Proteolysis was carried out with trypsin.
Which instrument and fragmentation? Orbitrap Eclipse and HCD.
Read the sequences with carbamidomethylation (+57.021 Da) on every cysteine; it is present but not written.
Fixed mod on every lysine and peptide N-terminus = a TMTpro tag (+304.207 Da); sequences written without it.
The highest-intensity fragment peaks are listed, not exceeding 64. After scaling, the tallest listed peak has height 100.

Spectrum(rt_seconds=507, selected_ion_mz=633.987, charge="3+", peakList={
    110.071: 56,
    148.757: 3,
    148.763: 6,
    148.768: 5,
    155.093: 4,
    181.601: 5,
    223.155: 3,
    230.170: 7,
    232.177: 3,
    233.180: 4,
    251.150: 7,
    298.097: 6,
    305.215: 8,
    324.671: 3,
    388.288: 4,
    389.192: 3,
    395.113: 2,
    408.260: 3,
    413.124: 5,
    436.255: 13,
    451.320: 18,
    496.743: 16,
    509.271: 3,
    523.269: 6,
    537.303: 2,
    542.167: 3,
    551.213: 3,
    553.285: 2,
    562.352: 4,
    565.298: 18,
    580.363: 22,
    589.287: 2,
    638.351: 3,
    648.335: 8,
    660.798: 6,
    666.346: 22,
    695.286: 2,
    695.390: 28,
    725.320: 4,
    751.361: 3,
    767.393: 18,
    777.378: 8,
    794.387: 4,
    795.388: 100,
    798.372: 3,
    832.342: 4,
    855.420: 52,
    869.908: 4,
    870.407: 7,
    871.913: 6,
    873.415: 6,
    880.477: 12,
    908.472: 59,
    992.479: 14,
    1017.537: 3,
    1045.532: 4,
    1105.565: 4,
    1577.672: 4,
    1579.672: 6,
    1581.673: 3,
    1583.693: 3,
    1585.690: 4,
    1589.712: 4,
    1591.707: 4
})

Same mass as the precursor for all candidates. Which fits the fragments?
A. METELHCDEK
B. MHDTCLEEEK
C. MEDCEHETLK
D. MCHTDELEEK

A, peptide METELHCDEK. Counting the matched b and y ions gives 17 for A, 5 for B, 4 for C and 5 for D.

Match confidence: 99%
Fragment annotation:
795.388: b_4
908.472: b_5
110.071: immonium H
855.420: y_4
695.390: y_3
580.363: y_2
666.346: b_3
565.298: b_2
767.393: a_4
451.320: y_1
496.743: y_5^2
992.479: y_5
436.255: b_1
880.477: a_5
305.215: tag ion
777.378: b_4-18
648.335: b_3-18
251.150: internal LH
523.269: b_6^2
660.798: b_8^2
298.097: internal HC
413.124: internal HCD
562.352: y_2-18
1045.532: b_6
725.320: b_9^2
1105.565: y_6
408.260: a_1
542.167: internal HCDE
638.351: a_3
1017.537: a_6
223.155: internal LH-28
537.303: a_2
553.285: y_6^2